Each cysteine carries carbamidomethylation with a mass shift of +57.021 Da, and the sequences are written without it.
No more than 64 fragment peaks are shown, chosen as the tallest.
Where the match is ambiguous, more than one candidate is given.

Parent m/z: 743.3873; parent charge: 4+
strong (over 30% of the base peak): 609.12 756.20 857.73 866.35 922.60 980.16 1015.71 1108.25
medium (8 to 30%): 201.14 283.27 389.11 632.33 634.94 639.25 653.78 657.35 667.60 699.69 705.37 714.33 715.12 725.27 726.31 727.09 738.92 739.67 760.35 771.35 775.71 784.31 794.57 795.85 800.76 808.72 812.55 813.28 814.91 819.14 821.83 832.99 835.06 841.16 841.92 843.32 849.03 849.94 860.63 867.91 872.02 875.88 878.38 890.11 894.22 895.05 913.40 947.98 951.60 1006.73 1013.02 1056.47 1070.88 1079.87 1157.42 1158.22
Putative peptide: ISSSPGQVGQAN(+0.98)GYILEGKELDFYLRK
Confidence in the match: 0.95
Molecular formula: C133H208N34O43 | Monoisotopic mass: 2969.5135 Da | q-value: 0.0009 | Organism: Caenorhabditis elegans | Residues the ladder does not order: I1-S2, P5-G6, I15-E17, G18-L21, F23-K27
Fragment ions:
  866.35 y23^3
  1015.71 y17^2
  980.16 y16^2
  1108.25 y19^2
  922.60 y15^2
  756.20 b8
  812.55 y13^2
  657.35 b7
  841.16 y6
  813.28 b9
  913.40 a10 or y15-18^2
  726.31 y5
  201.14 b2
  653.78 y16^3
  894.22 y14^2
  1079.87 y18^2
  639.25 b7-18
  814.91 y21^3
  1157.42 y20^2
  634.94 y10^2

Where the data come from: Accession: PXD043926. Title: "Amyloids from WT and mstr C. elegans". Sample from Caenorhabditis elegans. Recorded for this sample: strain: N2; genotype: wild type; material: whole worms; time: young adult; extract: amyloid enrichment (water-recovered, NaCl-precipitated insoluble fraction). Digestion of the proteins employed trypsin. Acquisition: HCD on Orbitrap Fusion Lumos. The fragment scans are low resolution (about ±0.5 m/z).